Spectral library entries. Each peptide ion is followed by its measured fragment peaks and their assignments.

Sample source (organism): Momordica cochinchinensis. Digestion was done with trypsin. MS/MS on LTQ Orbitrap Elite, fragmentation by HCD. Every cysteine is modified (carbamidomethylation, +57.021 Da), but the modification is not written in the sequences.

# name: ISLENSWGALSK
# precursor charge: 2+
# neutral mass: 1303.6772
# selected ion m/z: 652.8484
#Peak m/z	int	Annotation
125.11	6
129.10	13	y1-H2O
130.09	7	y1-NH3
147.11	17	y1
155.12	11
159.09	12	imm(W)
173.13	100	a2
183.11	21	b2-H2O
201.12	75	b2
202.08	7	int. NS
215.14	32	int. LE-CO
216.13	10	y2-H2O
226.08	6	int. EN-H2O
234.15	59	y2
242.15	7	int. GAL
243.13	30	int. LE
244.09	7	int. EN
296.20	33	b3-H2O
312.16	4	int. SLE-H2O
313.12	7	int. ENS-H2O
315.15	16	int. WGA
329.18	7	int. GALS
330.17	11	int. SLE
331.13	6	int. ENS
331.14	7	int. SWG
343.16	5
347.23	35	y3
357.18	7	int. LEN
384.17	5
388.16	5	int. NSW
402.18	10	int. SWGA
418.27	26	y4
426.20	4
443.25	5	b4
444.21	4	int. SLEN
445.18	5	int. NSWG
454.17	6
471.20	8
475.29	73	y5
497.25	5
498.21	5
499.19	12
515.26	6
516.22	8
556.22	11
584.28	5
610.23	5
612.28	6
627.25	8
628.24	5
661.37	45	y6
741.32	6
748.40	42	y7
757.42	6
757.92	7
844.43	7	y8-H2O
845.42	12	y8-NH3
862.44	68	y8
973.48	15	y9-H2O
974.47	15	y9-NH3
991.49	53	y9
1104.57	18	y10
1173.59	5	y11-H2O
1191.60	20	y11
Certainty: very strong